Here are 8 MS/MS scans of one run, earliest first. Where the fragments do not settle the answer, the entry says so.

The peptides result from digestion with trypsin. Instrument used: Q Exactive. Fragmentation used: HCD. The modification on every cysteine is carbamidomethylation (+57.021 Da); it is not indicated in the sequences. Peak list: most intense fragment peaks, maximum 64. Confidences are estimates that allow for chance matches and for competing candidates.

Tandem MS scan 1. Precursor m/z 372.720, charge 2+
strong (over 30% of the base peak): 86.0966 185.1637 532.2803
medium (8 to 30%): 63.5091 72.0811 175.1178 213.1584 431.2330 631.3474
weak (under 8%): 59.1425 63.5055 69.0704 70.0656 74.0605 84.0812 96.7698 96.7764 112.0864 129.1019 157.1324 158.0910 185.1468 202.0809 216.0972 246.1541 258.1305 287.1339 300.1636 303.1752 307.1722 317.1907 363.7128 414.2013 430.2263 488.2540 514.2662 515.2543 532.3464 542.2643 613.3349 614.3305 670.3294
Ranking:
#1 IVTNAAR [fair]
#2 LVTNAAR [speculative]
Fragment annotation (top candidate):
175.1178  y1
246.1541  y2
317.1907  y3
431.2330  y4
532.2803  y5
631.3474  y6
213.1584  b2
158.0910  y1-17
300.1636  y3-17
514.2662  y5-18
515.2543  y5-17
258.1305  y5-17^2
613.3349  y6-18
307.1722  y6-18^2
185.1637  a2
363.7128  p-18^2
216.0972  internal TN
287.1339  internal TNA
72.0811  imm V
74.0605  imm T
86.0966  imm L/I
112.0864  imm R-17

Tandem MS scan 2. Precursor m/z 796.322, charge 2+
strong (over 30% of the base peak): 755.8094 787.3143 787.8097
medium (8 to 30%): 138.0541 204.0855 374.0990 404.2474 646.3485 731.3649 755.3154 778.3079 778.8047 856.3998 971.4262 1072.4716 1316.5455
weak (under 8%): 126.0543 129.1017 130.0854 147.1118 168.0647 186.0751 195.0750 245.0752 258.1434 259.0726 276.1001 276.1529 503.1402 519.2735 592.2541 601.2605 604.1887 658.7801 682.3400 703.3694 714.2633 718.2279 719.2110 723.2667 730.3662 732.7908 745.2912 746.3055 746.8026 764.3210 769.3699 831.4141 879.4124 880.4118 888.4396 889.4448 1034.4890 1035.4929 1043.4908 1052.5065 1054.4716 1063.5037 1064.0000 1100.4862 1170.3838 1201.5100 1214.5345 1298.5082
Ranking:
#1 QM(+15.99)DETDSSYDKEK [firm]
Modified residues: oxidation on M2
Bond coverage: 11 of 12
Fragment annotation:
147.1118  y1
276.1529  y2
404.2474  y3
519.2735  y4
682.3400  y5
769.3699  y6
856.3998  y7
971.4262  y8
1072.4716  y9
1201.5100  y10
601.2605  y10^2
1316.5455  y11
658.7801  y11^2
276.1001  b2
723.2667  b12^2
129.1017  y1-18
130.0854  y1-17
258.1434  y2-18
592.2541  y10-18^2
259.0726  b2-17
374.0990  b3-17
503.1402  b4-17
604.1887  b5-17
718.2279  b6-18
719.2110  b6-17
1170.3838  b10-18
714.2633  b12-18^2
764.3210  p-64^2
787.3143  p-18^2
787.8097  p-17^2
245.0752  internal DE

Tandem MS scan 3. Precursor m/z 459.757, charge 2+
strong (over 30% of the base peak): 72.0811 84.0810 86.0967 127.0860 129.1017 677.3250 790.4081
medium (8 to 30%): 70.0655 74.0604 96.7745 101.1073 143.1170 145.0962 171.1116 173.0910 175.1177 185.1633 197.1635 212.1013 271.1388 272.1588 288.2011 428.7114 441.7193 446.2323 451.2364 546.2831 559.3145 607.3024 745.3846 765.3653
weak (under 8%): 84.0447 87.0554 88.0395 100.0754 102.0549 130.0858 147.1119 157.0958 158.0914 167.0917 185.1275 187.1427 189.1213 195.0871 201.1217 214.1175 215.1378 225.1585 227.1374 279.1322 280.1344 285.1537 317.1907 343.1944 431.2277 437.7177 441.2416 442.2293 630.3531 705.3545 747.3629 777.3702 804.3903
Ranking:
#1 KIMEEIR [good]
Modified residues: none
Bond coverage: 5 of 6
Fragment annotation:
175.1177  y1
288.2011  y2
546.2831  y4
677.3250  y5
790.4081  y6
158.0914  y1-17
225.1585  b2-17
101.1073  a1
451.2364  p-17^2
84.0447  imm E-18
84.0810  imm K-17
86.0967  imm L/I
102.0549  imm E

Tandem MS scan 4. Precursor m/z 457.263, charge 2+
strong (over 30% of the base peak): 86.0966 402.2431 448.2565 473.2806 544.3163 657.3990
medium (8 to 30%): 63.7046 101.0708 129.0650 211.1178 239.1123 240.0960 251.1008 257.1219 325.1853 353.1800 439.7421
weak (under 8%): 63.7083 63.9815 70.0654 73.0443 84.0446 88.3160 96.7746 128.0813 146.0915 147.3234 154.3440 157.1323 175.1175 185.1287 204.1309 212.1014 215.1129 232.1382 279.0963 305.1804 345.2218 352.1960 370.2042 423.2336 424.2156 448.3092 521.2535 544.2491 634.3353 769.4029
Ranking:
#1 QQLAGLQR [fair]
Fragment annotation:
175.1175  y1
473.2806  y4
544.3163  y5
657.3990  y6
257.1219  b2
370.2042  b3
239.1123  b2-18
240.0960  b2-17
352.1960  b3-18
353.1800  b3-17
423.2336  b4-18
424.2156  b4-17
101.0708  a1
448.2565  p-18^2
129.0650  internal AG
157.1323  internal LA-28
185.1287  internal LA
84.0446  imm Q-17
86.0966  imm L/I

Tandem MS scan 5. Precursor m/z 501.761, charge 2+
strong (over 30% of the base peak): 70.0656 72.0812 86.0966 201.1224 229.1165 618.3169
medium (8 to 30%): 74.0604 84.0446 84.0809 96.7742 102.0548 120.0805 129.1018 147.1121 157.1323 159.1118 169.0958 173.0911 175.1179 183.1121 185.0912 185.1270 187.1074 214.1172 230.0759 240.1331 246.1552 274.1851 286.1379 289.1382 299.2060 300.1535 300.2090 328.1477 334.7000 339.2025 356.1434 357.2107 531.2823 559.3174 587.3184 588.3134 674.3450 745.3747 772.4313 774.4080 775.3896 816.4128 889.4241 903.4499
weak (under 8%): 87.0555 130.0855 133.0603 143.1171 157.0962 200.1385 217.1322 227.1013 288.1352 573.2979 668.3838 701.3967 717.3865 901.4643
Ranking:
#1 IDGVSVADAR [good]
Modified residues: none
Bond coverage: 7 of 9
Fragment annotation:
175.1179  y1
246.1552  y2
531.2823  y5
618.3169  y6
717.3865  y7
774.4080  y8
889.4241  y9
229.1165  b2
286.1379  b3
201.1224  a2
129.1018  internal GV-28
157.0962  internal GV
159.1118  internal VS-28
169.0958  internal VS-18
187.1074  internal VS
357.2107  internal VSVA
72.0812  imm V
86.0966  imm L/I

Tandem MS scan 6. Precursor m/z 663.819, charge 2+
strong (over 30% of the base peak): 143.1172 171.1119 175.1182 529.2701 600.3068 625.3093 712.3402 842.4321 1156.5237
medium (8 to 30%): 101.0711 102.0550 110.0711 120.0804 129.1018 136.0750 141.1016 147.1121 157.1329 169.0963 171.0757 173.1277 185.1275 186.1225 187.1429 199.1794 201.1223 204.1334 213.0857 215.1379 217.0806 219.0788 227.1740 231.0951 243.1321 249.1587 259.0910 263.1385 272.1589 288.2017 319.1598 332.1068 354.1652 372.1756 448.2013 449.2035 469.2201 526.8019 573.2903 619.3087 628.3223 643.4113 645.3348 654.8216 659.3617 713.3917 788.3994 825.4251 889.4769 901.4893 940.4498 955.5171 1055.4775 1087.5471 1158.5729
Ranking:
#1 AVTDDLSGVMYR [firm]
Modified residues: none
Bond coverage: 8 of 11
Fragment annotation:
175.1182  y1
469.2201  y3
625.3093  y5
712.3402  y6
825.4251  y7
940.4498  y8
1055.4775  y9
1156.5237  y10
171.1119  b2
272.1589  b3
143.1172  a2
332.1068  internal TDD
136.0750  imm Y

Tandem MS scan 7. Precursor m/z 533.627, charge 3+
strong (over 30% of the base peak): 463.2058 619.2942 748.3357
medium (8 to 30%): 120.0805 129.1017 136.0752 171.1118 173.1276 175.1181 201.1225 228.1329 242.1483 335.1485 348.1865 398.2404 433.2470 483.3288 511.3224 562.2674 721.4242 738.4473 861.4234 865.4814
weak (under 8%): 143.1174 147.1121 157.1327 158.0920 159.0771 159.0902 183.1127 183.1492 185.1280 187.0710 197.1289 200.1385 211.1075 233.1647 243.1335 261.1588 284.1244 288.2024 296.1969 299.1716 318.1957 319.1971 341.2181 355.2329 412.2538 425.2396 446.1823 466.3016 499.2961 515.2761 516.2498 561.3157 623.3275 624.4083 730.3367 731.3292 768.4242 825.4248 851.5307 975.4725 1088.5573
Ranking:
#1 LGALGVLNLEGVQCR [firm]
Modified residues: only the fixed ones
Bond coverage: 13 of 14
Fragment annotation:
175.1181  y1
335.1485  y2
463.2058  y3
562.2674  y4
619.2942  y5
748.3357  y6
861.4234  y7
975.4725  y8
1088.5573  y9
171.1118  b2
242.1483  b3
355.2329  b4
412.2538  b5
511.3224  b6
624.4083  b7
738.4473  b8
851.5307  b9
158.0920  y1-17
446.1823  y3-17
721.4242  b8-17
143.1174  a2
483.3288  a6
157.1327  internal AL-28
159.0771  internal EG-28
185.1280  internal AL
187.0710  internal EG
200.1385  internal LN-28
228.1329  internal LN
243.1335  internal LE
299.1716  internal GALG
341.2181  internal LNL

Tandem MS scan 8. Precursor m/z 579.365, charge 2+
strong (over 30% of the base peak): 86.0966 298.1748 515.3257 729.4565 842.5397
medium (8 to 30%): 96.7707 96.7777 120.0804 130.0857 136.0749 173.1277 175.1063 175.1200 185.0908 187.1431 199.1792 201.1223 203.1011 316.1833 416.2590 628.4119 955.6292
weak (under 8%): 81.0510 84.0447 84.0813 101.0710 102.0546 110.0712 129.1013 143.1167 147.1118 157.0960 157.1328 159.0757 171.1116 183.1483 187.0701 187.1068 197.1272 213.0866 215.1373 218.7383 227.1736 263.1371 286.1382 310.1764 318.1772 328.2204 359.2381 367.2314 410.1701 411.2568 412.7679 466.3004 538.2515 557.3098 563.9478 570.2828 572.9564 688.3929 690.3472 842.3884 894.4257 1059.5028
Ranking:
#1 TTLLTLVGALR [firm]
Modified residues: none
Bond coverage: 8 of 10
Fragment annotation:
175.1200  y1
359.2381  y3
416.2590  y4
515.3257  y5
628.4119  y6
729.4565  y7
842.5397  y8
955.6292  y9
203.1011  b2
316.1833  b3
412.7679  y8-18^2
185.0908  b2-18
298.1748  b3-18
411.2568  b4-18
175.1063  a2
129.1013  internal VG-28
157.0960  internal VG
187.1431  internal TL-28
197.1272  internal TL-18
199.1792  internal LL-28
215.1373  internal TL
227.1736  internal LL
328.2204  internal TLL
86.0966  imm L/I